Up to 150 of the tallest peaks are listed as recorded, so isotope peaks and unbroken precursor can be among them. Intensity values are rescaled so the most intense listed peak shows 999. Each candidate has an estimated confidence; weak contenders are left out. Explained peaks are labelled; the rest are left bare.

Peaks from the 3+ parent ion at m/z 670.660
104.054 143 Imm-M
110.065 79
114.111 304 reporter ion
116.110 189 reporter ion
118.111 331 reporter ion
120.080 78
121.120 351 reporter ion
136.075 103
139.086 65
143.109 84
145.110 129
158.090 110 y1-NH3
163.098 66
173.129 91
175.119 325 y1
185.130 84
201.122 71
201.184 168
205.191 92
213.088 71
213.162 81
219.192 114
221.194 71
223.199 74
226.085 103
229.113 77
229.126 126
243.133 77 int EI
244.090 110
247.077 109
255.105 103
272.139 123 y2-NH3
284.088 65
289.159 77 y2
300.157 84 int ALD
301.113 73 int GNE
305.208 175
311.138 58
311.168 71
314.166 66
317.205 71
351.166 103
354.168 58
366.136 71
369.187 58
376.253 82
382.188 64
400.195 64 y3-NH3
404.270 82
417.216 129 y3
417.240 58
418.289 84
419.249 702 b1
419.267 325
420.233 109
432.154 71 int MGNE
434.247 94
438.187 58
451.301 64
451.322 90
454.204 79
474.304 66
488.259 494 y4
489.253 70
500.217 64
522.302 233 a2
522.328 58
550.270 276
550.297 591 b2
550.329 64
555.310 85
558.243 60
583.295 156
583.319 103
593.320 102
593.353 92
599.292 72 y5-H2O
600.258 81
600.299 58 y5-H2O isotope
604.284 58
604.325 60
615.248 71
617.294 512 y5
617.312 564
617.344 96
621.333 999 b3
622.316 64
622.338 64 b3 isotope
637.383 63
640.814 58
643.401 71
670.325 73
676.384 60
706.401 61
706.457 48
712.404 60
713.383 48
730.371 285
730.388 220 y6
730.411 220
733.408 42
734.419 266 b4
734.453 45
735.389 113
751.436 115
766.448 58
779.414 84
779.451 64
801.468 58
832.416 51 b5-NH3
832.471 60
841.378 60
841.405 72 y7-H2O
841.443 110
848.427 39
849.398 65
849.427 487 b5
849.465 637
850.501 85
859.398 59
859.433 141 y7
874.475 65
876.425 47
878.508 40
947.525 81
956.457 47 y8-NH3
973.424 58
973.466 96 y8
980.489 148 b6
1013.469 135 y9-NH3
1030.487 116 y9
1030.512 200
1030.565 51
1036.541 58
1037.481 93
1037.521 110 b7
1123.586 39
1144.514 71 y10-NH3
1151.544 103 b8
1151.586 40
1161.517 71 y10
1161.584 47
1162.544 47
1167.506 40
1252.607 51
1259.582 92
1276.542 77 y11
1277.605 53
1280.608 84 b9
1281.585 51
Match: [iTRAQ8plex]-NMALDMGNEIEAQNR, confident, 99%
Modifications: an iTRAQ 8-plex tag on the N-terminus
Monoisotopic mass: 2008.9613 Da
Intensity explained: 45%
Backbone bonds with an ion: 14 of 14
Protein: Synaptosomal-associated protein (SNAP23, A0ABI7XRW0)
Residues: 179-193
Protein's organism: Felis catus
Measured neutral mass: 2008.958 Da
Stretches of unproven order: none

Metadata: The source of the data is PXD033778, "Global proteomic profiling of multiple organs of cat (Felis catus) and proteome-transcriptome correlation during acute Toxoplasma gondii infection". The sample originates from Felis catus. The sample: time: 7 days post-infection. Enzyme used for proteolysis: trypsin. Note that the instrument was TripleTOF 5600.